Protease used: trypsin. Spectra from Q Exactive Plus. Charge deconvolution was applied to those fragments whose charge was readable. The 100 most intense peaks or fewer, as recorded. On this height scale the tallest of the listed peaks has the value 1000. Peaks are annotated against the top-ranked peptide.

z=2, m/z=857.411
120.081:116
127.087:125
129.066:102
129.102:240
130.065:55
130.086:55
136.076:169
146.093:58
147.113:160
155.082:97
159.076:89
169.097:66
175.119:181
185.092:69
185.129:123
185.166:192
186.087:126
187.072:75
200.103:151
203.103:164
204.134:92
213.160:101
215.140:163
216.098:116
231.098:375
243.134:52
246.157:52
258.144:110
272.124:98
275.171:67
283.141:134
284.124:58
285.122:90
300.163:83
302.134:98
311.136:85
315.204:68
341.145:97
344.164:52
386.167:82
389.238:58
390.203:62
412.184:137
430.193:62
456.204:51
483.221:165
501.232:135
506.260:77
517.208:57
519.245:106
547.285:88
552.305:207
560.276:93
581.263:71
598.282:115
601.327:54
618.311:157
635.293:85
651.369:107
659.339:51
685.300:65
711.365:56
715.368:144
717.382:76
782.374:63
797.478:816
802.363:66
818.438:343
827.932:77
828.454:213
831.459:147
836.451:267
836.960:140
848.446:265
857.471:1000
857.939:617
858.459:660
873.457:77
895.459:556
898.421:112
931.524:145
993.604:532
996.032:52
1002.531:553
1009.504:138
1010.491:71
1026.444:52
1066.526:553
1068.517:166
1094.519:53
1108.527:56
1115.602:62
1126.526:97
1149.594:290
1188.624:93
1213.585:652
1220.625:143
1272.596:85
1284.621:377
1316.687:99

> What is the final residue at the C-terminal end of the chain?
K = lysine.

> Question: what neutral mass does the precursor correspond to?
Take the m/z, subtract 1.00728, multiply what remains by 2, and you get 1712.807 Da.

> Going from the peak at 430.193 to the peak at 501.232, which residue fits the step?
The observed gap, 71.039, agrees with the residue mass of alanine (A), 71.037.

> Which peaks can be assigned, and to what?
y1	147.113
y3	389.238
y4	552.305
y5	651.369
y7	895.459
y8	1009.504
y9	1066.526
y10	1213.585
y11	1284.621
b2	231.098
b3	302.134
b5	430.193
b6	501.232
y1-H2O	129.102
y1-NH3	130.086
y2-H2O	258.144
y7-CH4SO	831.459
y9-CH4SO	1002.531
y10-CH4SO	1149.594
y11-CH4SO	1220.625
b3-H2O	284.124
b4-H2O	341.145
b5-H2O	412.184
b6-H2O	483.221
a2	203.103
internal-AGA	200.103
internal-PM(+15.99)V	344.164
immonium F	120.081
immonium Y	136.076

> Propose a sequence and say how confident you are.
  TEAGAAFGNPM(+15.99)VYLEK: secure

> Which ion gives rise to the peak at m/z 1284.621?
At m/z 1284.621: y11, corresponding to the last 11 residues (AFGNPMVYLEK), charge 1+.

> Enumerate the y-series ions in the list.
y1, y3, y4, y5, y7, y8, y9, y10 and y11.

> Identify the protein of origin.
Biotin carboxylase (accC, P37798), residues 187 to 202.

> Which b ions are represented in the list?
b2, b3, b5 and b6.